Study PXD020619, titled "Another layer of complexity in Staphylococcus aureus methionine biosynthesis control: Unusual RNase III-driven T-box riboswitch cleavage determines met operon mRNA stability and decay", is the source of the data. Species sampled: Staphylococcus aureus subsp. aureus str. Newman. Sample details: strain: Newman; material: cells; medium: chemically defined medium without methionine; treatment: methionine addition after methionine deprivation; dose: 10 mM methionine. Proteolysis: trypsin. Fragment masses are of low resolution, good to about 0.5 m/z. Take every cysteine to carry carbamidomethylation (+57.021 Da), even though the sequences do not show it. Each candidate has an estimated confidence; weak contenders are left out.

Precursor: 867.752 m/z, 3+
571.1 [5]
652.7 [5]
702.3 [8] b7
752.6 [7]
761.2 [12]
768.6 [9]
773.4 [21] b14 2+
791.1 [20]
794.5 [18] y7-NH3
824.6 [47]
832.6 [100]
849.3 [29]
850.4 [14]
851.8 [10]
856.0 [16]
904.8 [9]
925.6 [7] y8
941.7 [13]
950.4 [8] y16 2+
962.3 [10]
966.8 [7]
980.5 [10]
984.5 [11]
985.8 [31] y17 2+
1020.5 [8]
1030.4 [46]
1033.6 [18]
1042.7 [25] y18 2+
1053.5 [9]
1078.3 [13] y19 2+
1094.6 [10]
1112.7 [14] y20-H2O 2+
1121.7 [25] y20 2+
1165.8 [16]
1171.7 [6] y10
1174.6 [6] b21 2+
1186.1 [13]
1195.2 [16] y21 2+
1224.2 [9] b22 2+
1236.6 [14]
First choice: VLM[+15.9949]SALANAEHNYDMNTDELVVK[+8.0142] (99%)
Modifications: oxidation on M3 and a heavy SILAC label on K23; Elemental formula: C104[13C]6H177N27[15N]2O39S2; Calculated monoisotopic mass: 2600.2342 Da; Intensity explained: 31%; Measured neutral mass: 2600.234 Da; Order not shown by the fragments: V1-L2, N8-Y13, N16-V21